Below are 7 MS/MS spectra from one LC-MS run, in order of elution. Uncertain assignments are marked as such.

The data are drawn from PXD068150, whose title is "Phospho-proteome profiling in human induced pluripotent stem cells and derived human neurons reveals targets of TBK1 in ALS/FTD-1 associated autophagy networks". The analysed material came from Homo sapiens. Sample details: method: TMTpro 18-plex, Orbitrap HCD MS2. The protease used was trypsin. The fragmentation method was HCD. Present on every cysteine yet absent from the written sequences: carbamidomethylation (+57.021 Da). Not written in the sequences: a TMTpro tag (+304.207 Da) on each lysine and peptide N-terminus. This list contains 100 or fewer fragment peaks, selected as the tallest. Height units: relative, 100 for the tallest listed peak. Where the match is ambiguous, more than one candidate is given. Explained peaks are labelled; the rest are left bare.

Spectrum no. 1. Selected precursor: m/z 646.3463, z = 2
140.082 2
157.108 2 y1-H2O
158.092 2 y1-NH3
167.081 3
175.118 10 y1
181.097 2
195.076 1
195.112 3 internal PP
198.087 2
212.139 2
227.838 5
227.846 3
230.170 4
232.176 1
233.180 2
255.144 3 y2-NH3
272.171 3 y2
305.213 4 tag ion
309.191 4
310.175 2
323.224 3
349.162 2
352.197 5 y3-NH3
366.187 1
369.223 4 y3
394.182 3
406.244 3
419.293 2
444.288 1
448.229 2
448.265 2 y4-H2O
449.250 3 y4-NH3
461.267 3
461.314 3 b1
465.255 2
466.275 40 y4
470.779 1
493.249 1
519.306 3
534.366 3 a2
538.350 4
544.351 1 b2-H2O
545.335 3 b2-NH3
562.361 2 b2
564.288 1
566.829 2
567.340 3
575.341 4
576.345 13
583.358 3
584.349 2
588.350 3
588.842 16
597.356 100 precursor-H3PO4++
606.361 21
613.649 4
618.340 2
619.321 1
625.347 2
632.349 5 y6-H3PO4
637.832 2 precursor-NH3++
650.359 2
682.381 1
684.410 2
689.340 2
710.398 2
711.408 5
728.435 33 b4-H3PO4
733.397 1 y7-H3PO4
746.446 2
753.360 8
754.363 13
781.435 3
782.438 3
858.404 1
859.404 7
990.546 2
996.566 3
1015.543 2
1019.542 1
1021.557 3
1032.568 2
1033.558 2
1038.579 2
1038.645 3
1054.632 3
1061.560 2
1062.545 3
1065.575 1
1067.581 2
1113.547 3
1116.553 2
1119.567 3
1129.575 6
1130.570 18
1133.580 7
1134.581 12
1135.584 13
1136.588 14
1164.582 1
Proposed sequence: RTPS(ph)PPPR (almost certain)

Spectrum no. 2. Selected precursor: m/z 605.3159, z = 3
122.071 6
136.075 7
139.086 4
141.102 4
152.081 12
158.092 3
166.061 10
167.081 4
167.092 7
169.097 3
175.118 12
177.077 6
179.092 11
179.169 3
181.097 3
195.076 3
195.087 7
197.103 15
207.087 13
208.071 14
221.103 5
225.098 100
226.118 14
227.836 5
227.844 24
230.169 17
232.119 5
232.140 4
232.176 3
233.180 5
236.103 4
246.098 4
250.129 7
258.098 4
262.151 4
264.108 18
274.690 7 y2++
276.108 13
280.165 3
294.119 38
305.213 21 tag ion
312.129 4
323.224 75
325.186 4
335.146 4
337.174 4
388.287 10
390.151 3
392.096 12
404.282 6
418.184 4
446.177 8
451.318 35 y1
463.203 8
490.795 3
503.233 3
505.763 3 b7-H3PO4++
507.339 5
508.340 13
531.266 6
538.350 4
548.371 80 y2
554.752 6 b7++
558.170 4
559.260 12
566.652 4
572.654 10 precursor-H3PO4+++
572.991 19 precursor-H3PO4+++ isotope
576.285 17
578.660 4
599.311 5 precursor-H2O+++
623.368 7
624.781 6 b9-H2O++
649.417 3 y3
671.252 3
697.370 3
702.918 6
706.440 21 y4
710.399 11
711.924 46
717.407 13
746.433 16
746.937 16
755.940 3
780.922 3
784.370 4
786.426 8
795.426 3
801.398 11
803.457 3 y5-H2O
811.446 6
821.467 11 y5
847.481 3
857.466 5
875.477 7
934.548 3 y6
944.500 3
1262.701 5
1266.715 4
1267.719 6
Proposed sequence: SHS(ph)PSIDGTPK (more likely than not); alternatively SHSPS(ph)IDGTPK (less likely)
Localization is not certain.

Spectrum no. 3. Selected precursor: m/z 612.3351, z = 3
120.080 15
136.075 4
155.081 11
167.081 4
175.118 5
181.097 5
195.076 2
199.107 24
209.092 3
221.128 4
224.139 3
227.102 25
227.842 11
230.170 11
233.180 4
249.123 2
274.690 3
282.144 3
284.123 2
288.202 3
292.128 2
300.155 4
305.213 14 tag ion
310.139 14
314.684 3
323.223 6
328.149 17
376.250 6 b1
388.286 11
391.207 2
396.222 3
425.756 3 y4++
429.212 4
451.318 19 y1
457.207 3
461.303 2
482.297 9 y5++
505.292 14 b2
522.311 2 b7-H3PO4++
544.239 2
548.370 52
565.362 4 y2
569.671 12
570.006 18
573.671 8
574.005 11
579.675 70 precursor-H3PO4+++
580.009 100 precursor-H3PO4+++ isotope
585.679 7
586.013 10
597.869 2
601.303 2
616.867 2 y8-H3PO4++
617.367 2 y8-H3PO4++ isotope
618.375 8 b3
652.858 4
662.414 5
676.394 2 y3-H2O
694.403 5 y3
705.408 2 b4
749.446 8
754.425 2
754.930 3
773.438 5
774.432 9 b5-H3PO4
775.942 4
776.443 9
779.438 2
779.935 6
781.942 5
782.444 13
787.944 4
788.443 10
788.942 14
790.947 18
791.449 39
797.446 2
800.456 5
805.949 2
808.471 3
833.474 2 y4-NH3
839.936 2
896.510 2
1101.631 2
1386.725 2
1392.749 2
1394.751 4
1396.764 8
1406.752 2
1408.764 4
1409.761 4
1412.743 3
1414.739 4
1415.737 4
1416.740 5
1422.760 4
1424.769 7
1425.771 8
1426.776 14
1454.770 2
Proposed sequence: AEISS(ph)IRENK (highly likely); alternatively AEIS(ph)SIRENK (less likely)
Localization is not certain.

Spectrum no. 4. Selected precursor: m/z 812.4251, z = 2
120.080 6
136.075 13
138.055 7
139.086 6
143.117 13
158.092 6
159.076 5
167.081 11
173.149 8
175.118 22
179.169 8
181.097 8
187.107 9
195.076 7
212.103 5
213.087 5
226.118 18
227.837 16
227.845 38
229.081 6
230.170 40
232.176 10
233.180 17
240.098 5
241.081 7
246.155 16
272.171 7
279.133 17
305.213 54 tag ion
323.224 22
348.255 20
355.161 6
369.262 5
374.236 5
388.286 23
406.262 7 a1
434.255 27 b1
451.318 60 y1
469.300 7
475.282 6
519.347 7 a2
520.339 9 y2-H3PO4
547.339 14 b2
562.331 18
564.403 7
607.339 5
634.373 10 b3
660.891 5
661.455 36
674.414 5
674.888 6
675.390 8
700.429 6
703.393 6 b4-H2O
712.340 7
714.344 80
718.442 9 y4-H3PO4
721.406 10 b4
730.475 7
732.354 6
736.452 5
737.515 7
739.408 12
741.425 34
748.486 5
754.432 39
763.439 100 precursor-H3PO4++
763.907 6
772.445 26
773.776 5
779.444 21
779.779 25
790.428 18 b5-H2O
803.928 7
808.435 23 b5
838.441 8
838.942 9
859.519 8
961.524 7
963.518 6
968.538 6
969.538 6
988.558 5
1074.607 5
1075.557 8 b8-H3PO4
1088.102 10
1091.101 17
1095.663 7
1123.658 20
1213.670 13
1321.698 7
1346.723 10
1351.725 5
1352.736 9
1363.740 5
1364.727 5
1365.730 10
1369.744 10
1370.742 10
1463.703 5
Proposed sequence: EISSSPTS(ph)K (more likely than not); alternatively EISSS(ph)PTSK (less likely); alternatively EISSSPT(ph)SK (less likely)
Localization is not certain.

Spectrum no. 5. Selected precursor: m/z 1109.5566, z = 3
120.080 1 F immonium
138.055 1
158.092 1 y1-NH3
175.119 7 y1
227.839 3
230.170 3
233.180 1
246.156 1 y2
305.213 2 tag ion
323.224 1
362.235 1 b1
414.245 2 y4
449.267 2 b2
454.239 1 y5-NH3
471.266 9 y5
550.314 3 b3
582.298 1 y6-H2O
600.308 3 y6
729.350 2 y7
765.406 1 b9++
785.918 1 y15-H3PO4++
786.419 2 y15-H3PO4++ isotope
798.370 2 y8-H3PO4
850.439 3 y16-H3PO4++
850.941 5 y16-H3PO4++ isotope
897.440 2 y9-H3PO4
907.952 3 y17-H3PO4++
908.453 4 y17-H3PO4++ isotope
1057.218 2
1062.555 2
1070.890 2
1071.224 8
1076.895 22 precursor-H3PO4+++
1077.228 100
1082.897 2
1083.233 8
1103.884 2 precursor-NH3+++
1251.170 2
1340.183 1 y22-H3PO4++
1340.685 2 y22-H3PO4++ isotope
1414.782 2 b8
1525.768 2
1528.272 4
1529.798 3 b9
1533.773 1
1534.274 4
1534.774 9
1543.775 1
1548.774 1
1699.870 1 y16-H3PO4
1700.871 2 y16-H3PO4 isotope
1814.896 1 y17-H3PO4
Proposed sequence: GSTPYKGDDEGIFISRVS(ph)EEGPAAR (highly likely)

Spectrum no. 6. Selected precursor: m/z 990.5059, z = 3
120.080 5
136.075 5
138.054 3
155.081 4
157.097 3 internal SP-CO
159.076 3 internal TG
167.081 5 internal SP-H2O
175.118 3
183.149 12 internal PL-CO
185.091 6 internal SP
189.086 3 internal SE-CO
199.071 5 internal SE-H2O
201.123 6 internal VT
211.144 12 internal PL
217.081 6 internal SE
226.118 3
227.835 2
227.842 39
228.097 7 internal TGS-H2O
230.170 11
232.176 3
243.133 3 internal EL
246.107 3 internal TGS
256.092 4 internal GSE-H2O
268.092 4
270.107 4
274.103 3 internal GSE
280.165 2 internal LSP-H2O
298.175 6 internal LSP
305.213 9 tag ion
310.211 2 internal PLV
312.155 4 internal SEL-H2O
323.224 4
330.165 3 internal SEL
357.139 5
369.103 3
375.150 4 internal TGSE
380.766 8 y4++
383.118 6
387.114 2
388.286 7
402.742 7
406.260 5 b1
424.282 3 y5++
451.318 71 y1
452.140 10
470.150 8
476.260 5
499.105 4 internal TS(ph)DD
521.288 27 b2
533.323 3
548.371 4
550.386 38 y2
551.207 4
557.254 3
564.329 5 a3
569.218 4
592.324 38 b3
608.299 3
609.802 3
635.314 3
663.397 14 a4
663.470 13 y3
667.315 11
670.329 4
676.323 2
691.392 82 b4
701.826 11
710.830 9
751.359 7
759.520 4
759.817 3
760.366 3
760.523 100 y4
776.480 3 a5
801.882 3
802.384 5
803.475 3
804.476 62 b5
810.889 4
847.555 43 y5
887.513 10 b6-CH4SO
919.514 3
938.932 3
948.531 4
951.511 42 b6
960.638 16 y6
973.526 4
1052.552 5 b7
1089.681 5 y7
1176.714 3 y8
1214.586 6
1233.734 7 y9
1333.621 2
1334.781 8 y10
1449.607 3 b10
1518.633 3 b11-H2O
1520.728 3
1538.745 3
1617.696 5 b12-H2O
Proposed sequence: TDAVLM(ox)TS(ph)DDSVTGSELSPLVK (highly likely)

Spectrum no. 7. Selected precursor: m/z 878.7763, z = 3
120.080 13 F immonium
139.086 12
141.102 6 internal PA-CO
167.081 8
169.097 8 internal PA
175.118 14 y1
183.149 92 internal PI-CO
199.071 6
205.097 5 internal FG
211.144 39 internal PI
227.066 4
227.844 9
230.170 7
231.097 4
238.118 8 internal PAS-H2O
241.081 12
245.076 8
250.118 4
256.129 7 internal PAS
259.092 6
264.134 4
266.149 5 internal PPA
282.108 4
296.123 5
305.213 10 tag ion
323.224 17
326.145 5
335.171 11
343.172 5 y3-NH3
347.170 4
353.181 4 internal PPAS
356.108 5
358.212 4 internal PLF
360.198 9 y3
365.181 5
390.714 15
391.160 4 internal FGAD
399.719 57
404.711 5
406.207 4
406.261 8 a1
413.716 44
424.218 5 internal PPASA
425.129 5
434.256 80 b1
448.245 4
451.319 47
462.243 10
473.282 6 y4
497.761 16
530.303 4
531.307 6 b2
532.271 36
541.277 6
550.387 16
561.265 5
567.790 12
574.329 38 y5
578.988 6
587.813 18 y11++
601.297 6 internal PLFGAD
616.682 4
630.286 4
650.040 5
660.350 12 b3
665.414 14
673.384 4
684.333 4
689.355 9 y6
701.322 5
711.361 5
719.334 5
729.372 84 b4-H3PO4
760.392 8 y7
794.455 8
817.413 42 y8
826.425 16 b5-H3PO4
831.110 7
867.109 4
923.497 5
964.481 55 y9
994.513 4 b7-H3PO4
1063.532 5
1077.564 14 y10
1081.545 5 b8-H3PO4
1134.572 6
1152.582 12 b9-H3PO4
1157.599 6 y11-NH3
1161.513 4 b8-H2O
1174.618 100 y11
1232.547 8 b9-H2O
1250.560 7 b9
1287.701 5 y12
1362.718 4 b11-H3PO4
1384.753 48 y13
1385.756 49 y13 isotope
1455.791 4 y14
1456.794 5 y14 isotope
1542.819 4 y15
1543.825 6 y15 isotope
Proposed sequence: EPES(ph)PPASAPIPLFGADTIGQR (almost certain)